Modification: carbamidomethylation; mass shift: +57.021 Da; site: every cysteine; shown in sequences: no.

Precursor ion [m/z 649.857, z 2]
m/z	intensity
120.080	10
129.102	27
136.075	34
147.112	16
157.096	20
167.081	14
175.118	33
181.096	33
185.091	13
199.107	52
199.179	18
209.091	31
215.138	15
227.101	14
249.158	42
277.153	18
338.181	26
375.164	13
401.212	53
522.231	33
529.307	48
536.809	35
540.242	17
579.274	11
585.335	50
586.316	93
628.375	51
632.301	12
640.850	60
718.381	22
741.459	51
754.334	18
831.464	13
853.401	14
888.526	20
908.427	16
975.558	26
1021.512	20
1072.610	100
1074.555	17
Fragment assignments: 1072.610 = y9 | 640.850 = precursor-H2O²⁺ | 401.212 = y3 | 199.107 = a2 | 628.375 = y5 | 741.459 = y6 | 585.335 = y10²⁺ | 529.307 = y4 | 536.809 = y9²⁺ | 175.118 = y1 | 209.091 = b2-H2O | 975.558 = y8 | 888.526 = y7 | 157.096 = PS-CO internal | 540.242 = b5-H2O | 167.081 = PS-H2O internal | 227.101 = b2 | 185.091 = PS internal | 120.080 = Imm-F
Likeliest peptide: EPPSFLVKPER (99%)
PTMs: none
Formula: C60H95N15O17
Explained intensity: 58%
Bond coverage: 9 of 10
Protein match: Titin (Ttn, A2ASS6)
Organism: Mus musculus
Order taken from the database: P9-E10

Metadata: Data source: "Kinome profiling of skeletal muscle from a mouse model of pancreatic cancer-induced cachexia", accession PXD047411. Taxonomy: Mus musculus. Recorded for this sample: strain: C57BL/6J; material: quadriceps muscle; extract: multiplexed kinase inhibitor bead enrichment. Proteins were proteolysed with trypsin. Fragmentation: HCD; instrument: Q Exactive HF.